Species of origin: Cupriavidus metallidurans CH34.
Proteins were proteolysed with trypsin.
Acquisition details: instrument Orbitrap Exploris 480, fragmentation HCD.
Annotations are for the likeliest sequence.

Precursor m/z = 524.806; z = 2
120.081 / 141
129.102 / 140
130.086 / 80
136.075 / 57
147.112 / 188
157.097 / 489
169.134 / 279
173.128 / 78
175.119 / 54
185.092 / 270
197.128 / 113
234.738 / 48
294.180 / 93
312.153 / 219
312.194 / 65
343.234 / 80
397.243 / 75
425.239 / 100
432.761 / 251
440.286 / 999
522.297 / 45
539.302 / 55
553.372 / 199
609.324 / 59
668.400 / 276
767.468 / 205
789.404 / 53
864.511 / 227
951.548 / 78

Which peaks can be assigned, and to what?
440.286 y4, 157.097 a2, 169.134 internal PV-CO, 668.400 y6, 185.092 b2, 432.761 y8^2, 864.511 y8, 312.153 internal PVD, 767.468 y7, 553.372 y5, 147.112 y1, 129.102 y1-H2O, 197.128 internal PV, 425.239 internal PVDI, 294.180 internal PPV, 130.086 y1-NH3, 343.234 y3, 951.548 y9, 609.324 b6

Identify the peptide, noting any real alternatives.
PSPVDIPPVK [near certain, 99%]

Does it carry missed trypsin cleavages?
The peptide contains none.